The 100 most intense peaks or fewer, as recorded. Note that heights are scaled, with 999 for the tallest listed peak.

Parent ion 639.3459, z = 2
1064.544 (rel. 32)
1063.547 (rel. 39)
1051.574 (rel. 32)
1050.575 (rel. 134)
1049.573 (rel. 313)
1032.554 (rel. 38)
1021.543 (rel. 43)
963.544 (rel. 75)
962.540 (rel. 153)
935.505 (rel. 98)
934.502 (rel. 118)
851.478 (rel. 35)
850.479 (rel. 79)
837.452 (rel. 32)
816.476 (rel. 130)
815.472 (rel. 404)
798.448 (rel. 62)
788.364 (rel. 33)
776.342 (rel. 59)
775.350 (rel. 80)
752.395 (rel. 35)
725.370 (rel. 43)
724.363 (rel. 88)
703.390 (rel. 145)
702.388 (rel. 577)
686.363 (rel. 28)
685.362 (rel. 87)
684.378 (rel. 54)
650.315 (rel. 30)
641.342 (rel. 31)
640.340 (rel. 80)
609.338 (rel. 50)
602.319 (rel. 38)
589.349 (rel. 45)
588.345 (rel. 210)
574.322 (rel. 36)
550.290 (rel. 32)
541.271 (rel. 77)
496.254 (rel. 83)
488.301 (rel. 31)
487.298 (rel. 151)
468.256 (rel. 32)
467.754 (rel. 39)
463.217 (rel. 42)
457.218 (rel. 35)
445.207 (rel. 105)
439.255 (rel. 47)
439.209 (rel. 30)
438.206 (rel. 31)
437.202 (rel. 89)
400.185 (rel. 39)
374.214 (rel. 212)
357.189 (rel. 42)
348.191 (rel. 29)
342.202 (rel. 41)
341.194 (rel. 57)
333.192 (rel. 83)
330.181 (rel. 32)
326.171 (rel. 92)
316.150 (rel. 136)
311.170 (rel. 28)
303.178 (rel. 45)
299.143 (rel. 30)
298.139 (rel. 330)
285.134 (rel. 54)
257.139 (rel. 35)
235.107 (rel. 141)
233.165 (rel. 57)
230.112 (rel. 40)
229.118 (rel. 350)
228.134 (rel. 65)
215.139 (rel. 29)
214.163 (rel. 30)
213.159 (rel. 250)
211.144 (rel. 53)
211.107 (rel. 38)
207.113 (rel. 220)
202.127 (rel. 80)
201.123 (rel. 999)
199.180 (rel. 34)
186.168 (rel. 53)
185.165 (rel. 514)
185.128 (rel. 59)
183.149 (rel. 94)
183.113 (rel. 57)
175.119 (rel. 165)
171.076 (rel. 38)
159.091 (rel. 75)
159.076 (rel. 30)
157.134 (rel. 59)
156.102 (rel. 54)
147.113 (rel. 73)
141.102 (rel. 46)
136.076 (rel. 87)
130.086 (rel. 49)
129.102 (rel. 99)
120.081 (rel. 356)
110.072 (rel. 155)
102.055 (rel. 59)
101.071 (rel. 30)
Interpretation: DISFLNTIAQR, probability 0.99
Modifications: none; Chemical formula: C56H92N16O18; Theoretical neutral mass: 1276.6776 Da; Error: -0.2 ppm; Backbone bonds with an ion: 9 of 10; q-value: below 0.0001; Source protein: Uncharacterized protein (A0A8P4G7F0); Protein's organism: Dicentrarchus labrax; Observed mass: 1276.677 Da
Matched peaks: 101.071 [Q immonium], 120.081 [F immonium], 157.134 [internal IA-CO], 175.119 [y_1], 185.128 [internal IA], 201.123 [a_2], 202.127 [a_2 isotope], 207.113 [internal SF-CO], 211.107 [b_2-H2O], 215.139 [internal TI], 228.134 [internal LN], 229.118 [b_2], 235.107 [internal SF], 298.139 [b_3-H2O], 299.143 [b_3-H2O isotope], 303.178 [y_2], 316.150 [b_3], 330.181 [internal ISF-H2O], 348.191 [internal ISF], 357.189 [y_3-NH3], 374.214 [y_3], 445.207 [b_4-H2O], 463.217 [b_4], 487.298 [y_4], 488.301 [y_4 isotope], 588.345 [y_5], 589.349 [y_5 isotope], 684.378 [y_6-H2O], 685.362 [y_6-NH3], 686.363 [y_6-NH3 isotope], 702.388 [y_6], 703.390 [y_6 isotope], 798.448 [y_7-NH3], 815.472 [y_7], 816.476 [y_7 isotope], 962.540 [y_8], 963.544 [y_8 isotope], 1032.554 [y_9-NH3], 1049.573 [y_9], 1050.575 [y_9 isotope], 1051.574 [y_9 2nd isotope]

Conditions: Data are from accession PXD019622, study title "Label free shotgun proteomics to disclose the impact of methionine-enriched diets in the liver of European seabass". Sample origin: Dicentrarchus labrax. Conditions of this sample: material: liver; time: 85 days of feeding. Proteins were digested with trypsin. MS used: Q Exactive.